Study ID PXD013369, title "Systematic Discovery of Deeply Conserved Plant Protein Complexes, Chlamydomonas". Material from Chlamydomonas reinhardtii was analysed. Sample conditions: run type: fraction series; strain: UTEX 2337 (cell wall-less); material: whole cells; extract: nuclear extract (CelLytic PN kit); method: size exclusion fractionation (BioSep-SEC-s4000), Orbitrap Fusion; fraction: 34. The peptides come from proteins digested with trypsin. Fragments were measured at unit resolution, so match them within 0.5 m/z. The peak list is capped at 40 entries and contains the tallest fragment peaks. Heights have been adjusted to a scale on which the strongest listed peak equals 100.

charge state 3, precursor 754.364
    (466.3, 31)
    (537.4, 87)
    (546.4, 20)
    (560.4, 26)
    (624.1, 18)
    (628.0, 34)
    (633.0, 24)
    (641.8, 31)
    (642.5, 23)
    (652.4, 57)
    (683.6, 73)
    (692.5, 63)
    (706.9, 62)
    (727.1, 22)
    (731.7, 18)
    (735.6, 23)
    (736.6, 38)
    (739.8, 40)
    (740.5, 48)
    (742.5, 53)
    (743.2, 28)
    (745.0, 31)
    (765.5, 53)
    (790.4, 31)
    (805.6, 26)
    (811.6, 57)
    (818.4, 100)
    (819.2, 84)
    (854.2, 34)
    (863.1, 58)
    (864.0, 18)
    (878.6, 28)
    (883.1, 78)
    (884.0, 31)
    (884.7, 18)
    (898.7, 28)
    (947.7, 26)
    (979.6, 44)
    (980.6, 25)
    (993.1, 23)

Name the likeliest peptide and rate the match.
EFFTDRWHYTIIDAPGHR - 0.99

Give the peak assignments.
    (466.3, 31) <y4>
    (537.4, 87) <y5>
    (546.4, 20) <n/a>
    (560.4, 26) <b8²⁺>
    (624.1, 18) <n/a>
    (628.0, 34) <n/a>
    (633.0, 24) <b9-H2O²⁺>
    (641.8, 31) <b9²⁺>
    (642.5, 23) <n/a>
    (652.4, 57) <y6>
    (683.6, 73) <n/a>
    (692.5, 63) <b10²⁺>
    (706.9, 62) <n/a>
    (727.1, 22) <n/a>
    (731.7, 18) <n/a>
    (735.6, 23) <n/a>
    (736.6, 38) <n/a>
    (739.8, 40) <n/a>
    (740.5, 48) <n/a>
    (742.5, 53) <n/a>
    (743.2, 28) <n/a>
    (745.0, 31) <n/a>
    (765.5, 53) <y7>
    (790.4, 31) <n/a>
    (805.6, 26) <b12²⁺>
    (811.6, 57) <y13²⁺>
    (818.4, 100) <n/a>
    (819.2, 84) <n/a>
    (854.2, 34) <n/a>
    (863.1, 58) <b13²⁺>
    (864.0, 18) <n/a>
    (878.6, 28) <y8>
    (883.1, 78) <n/a>
    (884.0, 31) <n/a>
    (884.7, 18) <n/a>
    (898.7, 28) <b14²⁺>
    (947.7, 26) <n/a>
    (979.6, 44) <y9>
    (980.6, 25) <y9+i>
    (993.1, 23) <y16²⁺>

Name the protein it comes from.
Elongation factor Tu, chloroplastic (CHLRE_12g498600v5, A0A2K3D3E1), residues 118 to 135; number of other genes with the same peptide: 2.